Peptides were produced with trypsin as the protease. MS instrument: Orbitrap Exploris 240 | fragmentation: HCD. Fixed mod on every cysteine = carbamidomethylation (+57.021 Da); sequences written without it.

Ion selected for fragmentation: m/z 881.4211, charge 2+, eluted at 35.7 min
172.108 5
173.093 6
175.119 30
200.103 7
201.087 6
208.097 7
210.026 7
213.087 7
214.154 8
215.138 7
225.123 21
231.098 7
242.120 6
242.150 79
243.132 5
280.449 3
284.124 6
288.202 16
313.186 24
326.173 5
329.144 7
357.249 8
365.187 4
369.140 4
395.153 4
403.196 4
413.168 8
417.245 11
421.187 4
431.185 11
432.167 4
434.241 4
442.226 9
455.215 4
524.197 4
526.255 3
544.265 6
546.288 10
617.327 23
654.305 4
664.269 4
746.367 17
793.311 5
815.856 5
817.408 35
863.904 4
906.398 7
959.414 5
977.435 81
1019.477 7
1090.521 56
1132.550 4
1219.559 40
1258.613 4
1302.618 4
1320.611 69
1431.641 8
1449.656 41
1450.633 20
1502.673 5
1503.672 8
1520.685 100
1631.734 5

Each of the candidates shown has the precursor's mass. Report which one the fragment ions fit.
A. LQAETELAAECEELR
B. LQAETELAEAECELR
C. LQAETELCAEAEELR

The peptide is LQAETELCAEAEELR (C).

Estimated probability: 0.99
Marked peaks: y1 at 175.119, y2 at 288.202, y3 at 417.245, y4 at 546.288, y5 at 617.327, y6 at 746.367, y7 at 817.408, y8 at 977.435, y9 at 1090.521, y10 at 1219.559, y11 at 1320.611, y12 at 1449.656, y13 at 1520.685, b2 at 242.150, b3 at 313.186, b4 at 442.226, y12-H2O at 1431.641, y13-H2O at 1502.673, y13-NH3 at 1503.672, y14-NH3 at 1631.734, b2-NH3 at 225.123, b5-NH3 at 526.255, b6-H2O at 654.305, a2 at 214.154, internal-QA-CO at 172.108, internal-AE-CO at 173.093, internal-QA at 200.103, internal-AE at 201.087, internal-ET-H2O at 213.087, internal-EL-CO at 215.138, internal-ET at 231.098, internal-EL at 243.132, internal-QAE at 329.144